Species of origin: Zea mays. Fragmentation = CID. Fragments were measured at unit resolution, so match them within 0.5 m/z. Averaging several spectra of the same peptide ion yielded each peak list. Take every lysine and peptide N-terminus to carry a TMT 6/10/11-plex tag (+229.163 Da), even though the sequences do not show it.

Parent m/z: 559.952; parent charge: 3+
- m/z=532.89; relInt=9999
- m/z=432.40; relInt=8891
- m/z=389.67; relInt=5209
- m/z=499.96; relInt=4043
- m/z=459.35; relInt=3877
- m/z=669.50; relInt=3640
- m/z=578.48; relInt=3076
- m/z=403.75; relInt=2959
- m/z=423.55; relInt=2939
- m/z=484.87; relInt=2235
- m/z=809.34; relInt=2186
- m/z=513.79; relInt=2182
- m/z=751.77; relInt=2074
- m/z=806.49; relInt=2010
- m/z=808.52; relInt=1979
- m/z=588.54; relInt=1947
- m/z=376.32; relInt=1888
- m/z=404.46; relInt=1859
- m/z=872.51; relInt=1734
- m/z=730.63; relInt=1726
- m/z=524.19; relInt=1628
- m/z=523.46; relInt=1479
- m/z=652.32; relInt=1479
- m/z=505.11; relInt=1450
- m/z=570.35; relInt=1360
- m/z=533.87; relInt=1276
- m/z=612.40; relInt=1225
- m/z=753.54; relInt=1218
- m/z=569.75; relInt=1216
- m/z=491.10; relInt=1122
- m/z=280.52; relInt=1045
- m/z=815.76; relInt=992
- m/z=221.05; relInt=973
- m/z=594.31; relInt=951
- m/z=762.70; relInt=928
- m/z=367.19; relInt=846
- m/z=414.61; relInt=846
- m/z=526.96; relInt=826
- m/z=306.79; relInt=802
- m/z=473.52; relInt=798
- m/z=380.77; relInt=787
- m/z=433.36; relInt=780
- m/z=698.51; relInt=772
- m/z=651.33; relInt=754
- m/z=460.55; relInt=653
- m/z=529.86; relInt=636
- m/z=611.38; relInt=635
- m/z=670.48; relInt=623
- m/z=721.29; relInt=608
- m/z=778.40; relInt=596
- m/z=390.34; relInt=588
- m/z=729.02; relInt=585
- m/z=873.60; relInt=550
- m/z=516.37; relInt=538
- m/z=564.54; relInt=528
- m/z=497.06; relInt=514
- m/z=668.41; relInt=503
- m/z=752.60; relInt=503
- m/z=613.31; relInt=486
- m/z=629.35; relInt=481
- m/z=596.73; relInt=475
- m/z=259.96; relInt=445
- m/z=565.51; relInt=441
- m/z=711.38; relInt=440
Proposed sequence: HSGTGHGYEM(+15.99)K, secure, 99%
Calculated monoisotopic mass: 1676.8346 Da | Stretches of unproven order: S2-T4
Labelled peaks:
mz,ion
306.79,b4^2
367.19,b1
376.32,y1
403.75,b6^2
432.40,b7^2
513.79,b8^2
523.46,y2
578.48,b9^2
594.31,b4-H2O
612.40,b4
613.31,b4 isotope
652.32,y3
669.50,b5
670.48,b5 isotope
806.49,b6
872.51,y5
873.60,y5 isotope